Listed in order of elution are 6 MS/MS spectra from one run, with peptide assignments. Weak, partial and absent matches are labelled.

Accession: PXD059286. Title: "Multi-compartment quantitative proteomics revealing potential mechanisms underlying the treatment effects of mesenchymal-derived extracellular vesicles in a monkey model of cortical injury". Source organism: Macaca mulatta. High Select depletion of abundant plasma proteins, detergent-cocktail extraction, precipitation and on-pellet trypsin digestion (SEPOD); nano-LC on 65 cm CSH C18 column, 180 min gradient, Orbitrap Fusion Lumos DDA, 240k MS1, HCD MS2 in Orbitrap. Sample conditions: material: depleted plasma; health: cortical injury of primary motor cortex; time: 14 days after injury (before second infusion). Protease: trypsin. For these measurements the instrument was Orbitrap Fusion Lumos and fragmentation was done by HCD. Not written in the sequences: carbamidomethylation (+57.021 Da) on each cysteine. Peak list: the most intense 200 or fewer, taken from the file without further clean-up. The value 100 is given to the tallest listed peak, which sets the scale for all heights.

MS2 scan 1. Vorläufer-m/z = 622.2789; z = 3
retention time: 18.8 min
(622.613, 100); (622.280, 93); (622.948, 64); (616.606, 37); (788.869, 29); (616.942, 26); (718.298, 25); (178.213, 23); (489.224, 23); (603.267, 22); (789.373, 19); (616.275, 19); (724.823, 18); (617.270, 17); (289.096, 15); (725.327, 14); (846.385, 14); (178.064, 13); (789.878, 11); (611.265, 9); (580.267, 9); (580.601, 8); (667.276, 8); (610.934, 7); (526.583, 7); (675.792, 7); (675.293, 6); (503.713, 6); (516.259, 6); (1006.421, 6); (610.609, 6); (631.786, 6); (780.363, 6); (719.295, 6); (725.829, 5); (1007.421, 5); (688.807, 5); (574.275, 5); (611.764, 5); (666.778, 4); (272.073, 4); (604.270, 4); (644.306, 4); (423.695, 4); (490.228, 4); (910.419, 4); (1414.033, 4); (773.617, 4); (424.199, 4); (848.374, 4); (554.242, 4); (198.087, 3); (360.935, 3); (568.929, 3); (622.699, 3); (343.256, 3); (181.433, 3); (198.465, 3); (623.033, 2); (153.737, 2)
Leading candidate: CQKVQNTCKDNPCGR
How sure: 99%
Formula: C71H121N27O26S3; Observed mass: 1863.815 Da
What each peak is: b2-NH3 (272.073); b2 (289.096); y7++ (423.695); y7++ 13C (424.199); y4 (489.224); y4 13C (490.228); y8++ (503.713); b4 (516.259); y9++ (554.242); b9++ (574.275); y5 (603.267); y5 13C (604.270); y10++ (611.265); y10++ 13C (611.764); p-H2O+++ (616.275); p-NH3+++ (616.606); p-NH3+++ 13C (616.942); p+++ (622.280); p+++ 13C (622.613); p+++ 13C2 (622.948); b10++ (631.786); y11-NH3++ (666.778); y11++ (675.293); y11++ 13C (675.792); b11++ (688.807); y6 (718.298); y6 13C (719.295); y12++ (724.823); y12++ 13C (725.327); y12++ 13C2 (725.829); y13-NH3++ (780.363); y13++ (788.869); y13++ 13C (789.373); y13++ 13C2 (789.878); y7 (846.385); y8 (1006.421); y8 13C (1007.421)

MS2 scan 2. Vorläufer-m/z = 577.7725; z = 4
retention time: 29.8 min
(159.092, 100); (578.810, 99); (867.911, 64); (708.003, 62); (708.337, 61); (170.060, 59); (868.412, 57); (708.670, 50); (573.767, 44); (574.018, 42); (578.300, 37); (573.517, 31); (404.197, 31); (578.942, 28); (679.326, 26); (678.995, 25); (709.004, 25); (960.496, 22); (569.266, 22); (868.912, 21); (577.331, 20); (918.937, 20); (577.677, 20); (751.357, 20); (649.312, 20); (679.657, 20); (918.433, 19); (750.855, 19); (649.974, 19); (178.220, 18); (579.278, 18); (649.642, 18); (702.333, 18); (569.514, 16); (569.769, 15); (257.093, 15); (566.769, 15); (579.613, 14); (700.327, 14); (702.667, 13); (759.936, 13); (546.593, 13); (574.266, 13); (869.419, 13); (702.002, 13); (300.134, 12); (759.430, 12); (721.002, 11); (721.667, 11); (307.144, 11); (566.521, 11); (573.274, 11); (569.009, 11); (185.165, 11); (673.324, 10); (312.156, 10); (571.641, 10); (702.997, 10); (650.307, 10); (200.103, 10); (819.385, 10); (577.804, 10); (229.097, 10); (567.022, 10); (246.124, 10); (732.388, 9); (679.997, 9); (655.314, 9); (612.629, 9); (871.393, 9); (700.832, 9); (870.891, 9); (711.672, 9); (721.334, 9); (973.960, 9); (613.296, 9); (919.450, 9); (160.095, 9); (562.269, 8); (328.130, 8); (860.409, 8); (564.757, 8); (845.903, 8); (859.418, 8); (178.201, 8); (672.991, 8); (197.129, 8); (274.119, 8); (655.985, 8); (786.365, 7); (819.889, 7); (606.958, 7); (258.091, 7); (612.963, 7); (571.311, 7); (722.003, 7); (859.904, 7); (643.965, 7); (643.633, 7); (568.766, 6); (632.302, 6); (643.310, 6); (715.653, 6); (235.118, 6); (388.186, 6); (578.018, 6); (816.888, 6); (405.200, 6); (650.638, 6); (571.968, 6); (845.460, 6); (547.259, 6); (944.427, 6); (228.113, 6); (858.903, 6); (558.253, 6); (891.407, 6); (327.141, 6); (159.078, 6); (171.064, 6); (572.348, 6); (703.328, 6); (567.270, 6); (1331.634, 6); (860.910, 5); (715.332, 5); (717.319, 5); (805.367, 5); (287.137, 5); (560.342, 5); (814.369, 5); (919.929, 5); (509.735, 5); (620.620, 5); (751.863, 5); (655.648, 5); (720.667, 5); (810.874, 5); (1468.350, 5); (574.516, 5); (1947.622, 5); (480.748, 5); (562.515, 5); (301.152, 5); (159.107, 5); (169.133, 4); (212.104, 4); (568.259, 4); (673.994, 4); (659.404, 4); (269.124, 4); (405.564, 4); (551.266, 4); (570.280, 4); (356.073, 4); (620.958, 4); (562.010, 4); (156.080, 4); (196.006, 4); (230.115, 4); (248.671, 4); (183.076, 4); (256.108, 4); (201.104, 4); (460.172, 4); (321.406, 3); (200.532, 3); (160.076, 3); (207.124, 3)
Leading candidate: WSAQTPHTHNRTPENFPCK
How sure: 99%
Formula: C100H146N32O30S; Observed mass: 2307.061 Da
What each peak is: immonium W (159.092); immonium W 13C (160.095); a2 (246.124); b2-H2O (256.108); int. SAQ-H2O (269.124); b2 (274.119); int. SAQ (287.137); int. AQT (301.152); y2 (307.144); int. SAQT (388.186); y3 (404.197); y3 13C (405.200); y13+++ (546.593); y4 (551.266); p-H2O++++ (573.274); p-NH3++++ (573.517); p-NH3++++ 13C (573.767); p-NH3++++ 13C2 (574.018); p-NH3++++ 13C3 (574.266); y15+++ (612.629); y15+++ 13C (612.963); y15+++ 13C2 (613.296); y16+++ (655.314); y16+++ 13C (655.648); y16+++ 13C2 (655.985); y17+++ (678.995); y17+++ 13C (679.326); y17+++ 13C2 (679.657); y17+++ 13C3 (679.997); y11++ (700.327); y11++ 13C (700.832); y18+++ (708.003); y18+++ 13C (708.337); y18+++ 13C2 (708.670); y18+++ 13C3 (709.004); y12++ (750.855); y12++ 13C (751.357); y12++ 13C2 (751.863); y13-NH3++ (810.874); y13++ (819.385); y13++ 13C (819.889); y14-H2O++ (858.903); y14++ (867.911); y14++ 13C (868.412); y14++ 13C2 (868.912); y14++ 13C3 (869.419); b15-NH3++ (870.891); b15-NH3++ 13C (871.393); y7 (891.407); y15++ (918.433); y15++ 13C (918.937); b16-NH3++ (944.427); y16-NH3++ (973.960)

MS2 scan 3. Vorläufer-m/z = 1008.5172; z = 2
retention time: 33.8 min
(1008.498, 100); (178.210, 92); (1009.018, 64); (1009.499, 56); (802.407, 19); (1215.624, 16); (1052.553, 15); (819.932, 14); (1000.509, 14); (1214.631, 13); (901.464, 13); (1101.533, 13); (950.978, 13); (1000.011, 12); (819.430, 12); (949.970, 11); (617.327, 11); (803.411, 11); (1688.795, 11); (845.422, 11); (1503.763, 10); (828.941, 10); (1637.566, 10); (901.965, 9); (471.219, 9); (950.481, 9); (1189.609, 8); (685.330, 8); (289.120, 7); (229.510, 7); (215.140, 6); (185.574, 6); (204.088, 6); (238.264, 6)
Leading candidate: LTIGEGQQHHLGGAKQAGDV
How sure: 90%
Formula: C85H138N28O29; Observed mass: 2015.020 Da
What each peak is: b2 (215.140); y5-H2O (471.219); y6 (617.327); y9 (802.407); y9 13C (803.411); b16-H2O++ (819.430); b16-NH3++ (819.932); b19++ (949.970); p-NH3++ (1000.011); p-NH3++ 13C (1000.509); y11 (1052.553); b10 (1101.533); y12 (1189.609); b11 (1214.631); b11 13C (1215.624); y17 (1688.795)

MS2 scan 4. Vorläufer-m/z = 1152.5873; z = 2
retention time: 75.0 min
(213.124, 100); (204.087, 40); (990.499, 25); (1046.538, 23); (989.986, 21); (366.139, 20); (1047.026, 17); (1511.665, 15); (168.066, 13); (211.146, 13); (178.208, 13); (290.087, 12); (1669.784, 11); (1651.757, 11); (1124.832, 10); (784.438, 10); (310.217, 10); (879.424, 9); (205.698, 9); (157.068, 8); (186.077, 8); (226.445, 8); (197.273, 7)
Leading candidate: EKARTAECPGPAQDASPLVLPP
How sure: 60%
Observed mass: 2303.160 Da
What each peak is: int. PL (211.146); y2 (213.124); b19++ (989.986); b20++ (1046.538); b14 (1511.665); b16-H2O (1651.757); b16 (1669.784)

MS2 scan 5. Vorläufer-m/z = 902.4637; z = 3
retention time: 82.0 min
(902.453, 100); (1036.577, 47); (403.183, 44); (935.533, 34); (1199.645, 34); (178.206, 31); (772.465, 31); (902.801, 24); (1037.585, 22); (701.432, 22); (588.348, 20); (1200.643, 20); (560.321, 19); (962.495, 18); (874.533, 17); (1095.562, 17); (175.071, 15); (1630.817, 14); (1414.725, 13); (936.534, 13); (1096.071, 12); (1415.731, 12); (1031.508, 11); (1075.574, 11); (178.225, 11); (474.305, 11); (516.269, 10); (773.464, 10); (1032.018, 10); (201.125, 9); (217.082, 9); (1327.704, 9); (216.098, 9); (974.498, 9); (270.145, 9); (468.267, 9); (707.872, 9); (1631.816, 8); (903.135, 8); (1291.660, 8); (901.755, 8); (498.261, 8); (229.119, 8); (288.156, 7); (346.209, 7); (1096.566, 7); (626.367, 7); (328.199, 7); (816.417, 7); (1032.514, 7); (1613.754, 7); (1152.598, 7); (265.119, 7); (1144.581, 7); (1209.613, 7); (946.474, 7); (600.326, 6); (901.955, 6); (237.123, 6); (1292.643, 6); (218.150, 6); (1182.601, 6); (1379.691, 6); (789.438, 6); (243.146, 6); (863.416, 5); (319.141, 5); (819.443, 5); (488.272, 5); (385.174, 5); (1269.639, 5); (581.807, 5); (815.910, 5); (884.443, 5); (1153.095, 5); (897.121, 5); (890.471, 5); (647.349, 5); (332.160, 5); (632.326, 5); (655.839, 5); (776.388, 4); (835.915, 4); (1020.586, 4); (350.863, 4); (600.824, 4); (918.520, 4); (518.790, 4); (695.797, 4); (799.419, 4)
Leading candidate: SSIDIKNGFISESQYTYALNKQAK
How sure: 99%
Formula: C120H189N31O40; Observed mass: 2704.369 Da
What each peak is: b2 (175.071); y2-NH3 (201.125); int. SQ (216.098); int. SE (217.082); y2 (218.150); int. ID (229.119); int. YT-CO (237.123); int. KN (243.146); int. YT (265.119); b3-H2O (270.145); b3 (288.156); int. NGF (319.141); y3-H2O (328.199); y3 (346.209); b4-H2O (385.174); b4 (403.183); y8++ (468.267); y4 (474.305); a5 (488.272); b5-H2O (498.261); b5 (516.269); y9++ (518.790); b11++ (581.807); y5 (588.348); y10++ (600.326); y10++ 13C (600.824); y11-NH3++ (655.839); y6 (701.432); y12++ (707.872); y7 (772.465); y7 13C (773.464); y14++ (815.910); y14++ 13C (816.417); y8 (935.533); y8 13C (936.534); b9 (962.495); y17++ (974.498); y18++ (1031.508); y18++ 13C (1032.018); y18++ 13C2 (1032.514); y9 (1036.577); y9 13C (1037.585); b10 (1075.574); y19++ (1095.562); y19++ 13C (1096.071); y19++ 13C2 (1096.566); y10 (1199.645); y10 13C (1200.643); y21++ (1209.613); b12 (1291.660); y11 (1327.704); y12 (1414.725); y12 13C (1415.731); y14 (1630.817); y14 13C (1631.816)

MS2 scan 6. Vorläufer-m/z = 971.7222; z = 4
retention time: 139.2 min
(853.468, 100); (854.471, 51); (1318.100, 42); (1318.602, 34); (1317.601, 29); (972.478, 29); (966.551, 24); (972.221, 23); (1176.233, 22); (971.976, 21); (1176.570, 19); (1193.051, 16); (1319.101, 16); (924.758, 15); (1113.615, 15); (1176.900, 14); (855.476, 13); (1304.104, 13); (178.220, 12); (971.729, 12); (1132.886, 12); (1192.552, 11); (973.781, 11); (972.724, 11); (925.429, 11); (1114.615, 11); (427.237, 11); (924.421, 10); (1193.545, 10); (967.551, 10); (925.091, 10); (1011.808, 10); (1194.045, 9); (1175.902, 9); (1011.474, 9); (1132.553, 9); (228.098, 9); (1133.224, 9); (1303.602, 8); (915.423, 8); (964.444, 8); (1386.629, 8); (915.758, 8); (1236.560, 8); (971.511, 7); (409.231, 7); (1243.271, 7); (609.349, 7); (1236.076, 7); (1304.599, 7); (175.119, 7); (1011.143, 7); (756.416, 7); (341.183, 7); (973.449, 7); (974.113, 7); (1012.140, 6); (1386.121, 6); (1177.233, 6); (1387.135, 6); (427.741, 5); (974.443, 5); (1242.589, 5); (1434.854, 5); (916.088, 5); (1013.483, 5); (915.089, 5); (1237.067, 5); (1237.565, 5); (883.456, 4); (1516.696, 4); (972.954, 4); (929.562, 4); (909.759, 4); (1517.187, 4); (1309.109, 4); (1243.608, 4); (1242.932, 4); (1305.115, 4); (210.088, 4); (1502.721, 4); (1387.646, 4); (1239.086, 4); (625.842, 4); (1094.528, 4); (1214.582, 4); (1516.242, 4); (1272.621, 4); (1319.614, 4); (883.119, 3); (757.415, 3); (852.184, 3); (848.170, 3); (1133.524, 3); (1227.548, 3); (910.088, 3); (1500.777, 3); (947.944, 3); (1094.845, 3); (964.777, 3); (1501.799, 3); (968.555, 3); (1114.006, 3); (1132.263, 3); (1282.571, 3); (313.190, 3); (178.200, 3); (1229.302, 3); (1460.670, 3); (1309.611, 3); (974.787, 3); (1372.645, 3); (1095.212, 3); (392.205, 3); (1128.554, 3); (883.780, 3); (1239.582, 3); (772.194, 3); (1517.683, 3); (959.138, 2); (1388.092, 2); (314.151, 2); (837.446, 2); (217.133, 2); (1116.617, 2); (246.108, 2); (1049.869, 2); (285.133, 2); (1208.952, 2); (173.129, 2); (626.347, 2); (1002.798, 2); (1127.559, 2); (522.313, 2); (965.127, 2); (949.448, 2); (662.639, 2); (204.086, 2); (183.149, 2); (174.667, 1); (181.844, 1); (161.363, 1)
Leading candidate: ASSIMDELFQDRFFAREPQDSYHFLPFSLPHR
How sure: 90%
Formula: C178H255N47O50S; Observed mass: 3882.860 Da
What each peak is: y1 (175.119); b3-H2O (228.098); b3 (246.108); int. HF (285.133); b4-H2O (341.183); y3-NH3 (392.205); y3 (409.231); y7++ (427.237); y7++ 13C (427.741); y4 (522.313); y5 (609.349); y10++ (625.842); y10++ 13C (626.347); y6 (756.416); y6 13C (757.415); y7 (853.468); y7 13C (854.471); y7 13C2 (855.476); y21+++ (883.119); y21+++ 13C (883.456); b23+++ (924.421); b23+++ 13C (924.758); b23+++ 13C2 (925.091); b23+++ 13C3 (925.429); b16-NH3++ (949.448); y8 (966.551); y8 13C (967.551); y8 13C2 (968.555); b24+++ (973.449); b24+++ 13C (973.781); b24+++ 13C2 (974.113); b24+++ 13C3 (974.443); b25+++ (1011.143); b25+++ 13C (1011.474); b25+++ 13C2 (1011.808); b25+++ 13C3 (1012.140); b17-H2O++ (1013.483); y9 (1113.615); y9 13C (1114.615); y28+++ (1175.902); y28+++ 13C (1176.233); y28+++ 13C2 (1176.570); y28+++ 13C3 (1176.900); b20++ (1192.552); b20++ 13C (1193.051); b20++ 13C2 (1193.545); b20++ 13C3 (1194.045); b21-NH3++ (1227.548); b21++ (1236.076); y30+++ (1242.589); y30+++ 13C (1242.932); y30+++ 13C2 (1243.271); y30+++ 13C3 (1243.608); b22++ (1317.601); b22++ 13C (1318.100); b22++ 13C2 (1318.602); b22++ 13C3 (1319.101); b23++ (1386.121); b23++ 13C (1386.629); b23++ 13C2 (1387.135); b23++ 13C3 (1387.646); y12 (1500.777)